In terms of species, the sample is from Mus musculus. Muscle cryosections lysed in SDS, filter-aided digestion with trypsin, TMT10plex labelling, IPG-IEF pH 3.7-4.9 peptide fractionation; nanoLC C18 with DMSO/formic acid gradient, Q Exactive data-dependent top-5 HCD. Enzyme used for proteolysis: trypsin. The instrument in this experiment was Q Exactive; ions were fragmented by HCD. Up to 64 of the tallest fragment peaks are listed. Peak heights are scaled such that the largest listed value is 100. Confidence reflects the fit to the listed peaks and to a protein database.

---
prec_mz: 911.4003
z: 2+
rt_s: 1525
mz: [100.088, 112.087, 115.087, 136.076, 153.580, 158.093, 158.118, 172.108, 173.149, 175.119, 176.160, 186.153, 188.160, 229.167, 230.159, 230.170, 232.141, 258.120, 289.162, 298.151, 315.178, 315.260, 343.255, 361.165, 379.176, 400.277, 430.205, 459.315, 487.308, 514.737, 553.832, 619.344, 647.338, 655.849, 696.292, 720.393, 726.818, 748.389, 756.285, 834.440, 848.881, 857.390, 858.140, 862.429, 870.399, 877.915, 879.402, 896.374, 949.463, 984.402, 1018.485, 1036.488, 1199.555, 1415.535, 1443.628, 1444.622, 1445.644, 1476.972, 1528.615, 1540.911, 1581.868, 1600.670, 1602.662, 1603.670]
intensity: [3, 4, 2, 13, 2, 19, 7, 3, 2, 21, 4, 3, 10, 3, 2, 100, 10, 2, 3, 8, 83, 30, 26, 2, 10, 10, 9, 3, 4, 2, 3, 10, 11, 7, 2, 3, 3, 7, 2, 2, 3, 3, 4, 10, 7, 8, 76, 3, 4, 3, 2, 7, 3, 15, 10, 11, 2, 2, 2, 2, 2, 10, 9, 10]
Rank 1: [TMT6plex]-IGSC[Carbamidomethyl]TNSSYEDM[Oxidation]GR [99%]
Formula: C69[13C]4H117N20[15N]O29S2; Theoretical neutral mass: 1820.7872 Da; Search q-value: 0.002; From protein: Aconitate hydratase, mitochondrial (Aco2, Q99KI0); Protein positions: 382-395; Specificity: one end was not made by the enzyme; Order not shown by the fragments: E10-D11
Assignments:
  112.087 imm R-NH3
  136.076 imm Y
  158.093 y1-NH3
  175.119 y1
  230.170 cleaved tag
  232.141 y2
  315.178 y3-CH4SO
  315.260 a1
  343.255 b1
  361.165 y3-H2O
  379.176 y3
  400.277 b2
  430.205 y4-CH4SO
  459.315 a3
  487.308 b3
  619.344 a4
  647.338 b4
  720.393 a5
  748.389 b5
  834.440 a6
  862.429 b6
  879.402 precursor-CH4SO++
  896.374 y8-CH4SO
  949.463 b7
  1018.485 b8-H2O
  1036.488 b8
  1199.555 b9
  1443.628 b11
  1444.622 b11 M+1